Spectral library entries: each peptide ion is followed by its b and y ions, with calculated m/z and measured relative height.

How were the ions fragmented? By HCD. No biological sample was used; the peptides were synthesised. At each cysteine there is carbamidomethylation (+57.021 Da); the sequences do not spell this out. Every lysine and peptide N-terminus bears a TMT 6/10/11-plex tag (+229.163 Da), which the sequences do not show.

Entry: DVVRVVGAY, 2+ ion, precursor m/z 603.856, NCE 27
182.0812 56 y1
253.1183 21 y2
310.1397 13 y3
345.1971 57 b1
350.2212 44 b4^2
399.7554 21 b5^2
409.2082 7 y4
444.2656 22 b2
449.2896 34 b6^2
477.8003 24 b7^2
513.3189 100 b8^2
543.3340 22 b3
664.3777 11 y6
699.4351 6 b4
763.4461 16 y7
862.5145 50 y8
897.5719 5 b6

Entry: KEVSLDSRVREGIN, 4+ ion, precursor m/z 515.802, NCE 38
133.0608 11 y1
294.2177 3 b1^2
358.7390 10 b2^2
408.2732 6 b3^2
451.7892 16 b4^2
458.6100 1 b8^3
465.7594 87 y8^2
508.3312 6 b5^2
565.8447 100 b6^2
605.6878 2 b12^3
687.3784 2 y6

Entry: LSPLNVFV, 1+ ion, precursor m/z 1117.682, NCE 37
265.1547 5 y2
343.2543 73 b1
430.2863 100 b2
527.3391 6 b3
640.4232 28 b4
754.4661 74 b5
853.5345 16 b6
1000.6029 3 b7

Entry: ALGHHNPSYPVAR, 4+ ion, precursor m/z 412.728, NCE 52
175.1190 72 y1
221.6423 6 y4^2
246.1561 33 y2
301.2073 69 b1
345.2245 39 y3
373.2190 8 b5^2
414.2914 47 b2
430.2404 11 b6^2
442.2773 47 y4
471.3128 100 b3
608.3718 72 b4